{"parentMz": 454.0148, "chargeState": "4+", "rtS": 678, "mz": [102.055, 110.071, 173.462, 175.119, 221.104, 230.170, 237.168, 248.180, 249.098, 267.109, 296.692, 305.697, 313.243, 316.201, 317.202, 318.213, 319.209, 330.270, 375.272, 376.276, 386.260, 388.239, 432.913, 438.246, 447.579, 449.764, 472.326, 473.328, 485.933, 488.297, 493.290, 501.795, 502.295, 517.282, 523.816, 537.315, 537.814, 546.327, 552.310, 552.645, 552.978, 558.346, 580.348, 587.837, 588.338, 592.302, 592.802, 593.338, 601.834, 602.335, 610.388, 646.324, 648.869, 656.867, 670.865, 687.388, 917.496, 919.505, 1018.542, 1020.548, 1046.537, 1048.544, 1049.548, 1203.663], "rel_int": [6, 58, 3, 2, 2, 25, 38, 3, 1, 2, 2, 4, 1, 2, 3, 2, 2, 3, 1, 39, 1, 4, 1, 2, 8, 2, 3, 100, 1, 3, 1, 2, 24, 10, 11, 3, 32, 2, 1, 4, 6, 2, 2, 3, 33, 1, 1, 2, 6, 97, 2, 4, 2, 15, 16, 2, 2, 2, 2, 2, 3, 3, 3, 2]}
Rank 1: [TMT6plex]-SAEEK[TMT6plex]AEHPK[TMT6plex] [0.99]
Modified residues: a TMT 6/10/11-plex tag on the N-terminus, a TMT 6/10/11-plex tag on K5 and a TMT 6/10/11-plex tag on K10
Calculated monoisotopic mass: 1812.0350 Da
Bond coverage: 9 of 9
Residues the ladder does not order: none
Assignments: 376.28 y1 | 473.33 y2 | 237.17 y2++ | 610.39 y3 | 305.70 y3++ | 317.20 b1 | 388.24 b2 | 517.28 b3 | 646.32 b4 | 502.30 b5++ | 537.81 b6++ | 1203.66 b7 | 602.34 b7++ | 670.87 b8++ | 447.58 b8+++ | 493.29 b5-H2O++ | 449.76 p-NH3++++ | 249.10 int. EH-H2O | 267.11 int. EH | 558.35 int. EK[TMT6plex]A | 687.39 int. AEEK[TMT6plex] | 102.06 imm(E) | 110.07 imm(H) | 230.17 intact tag

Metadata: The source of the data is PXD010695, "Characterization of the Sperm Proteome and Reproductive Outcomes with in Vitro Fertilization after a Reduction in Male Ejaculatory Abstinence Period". Taxon: Homo sapiens. Sample conditions: material: sperm from semen; clinical group: normal. Proteins were proteolysed with trypsin. Acquisition: HCD on Orbitrap Fusion.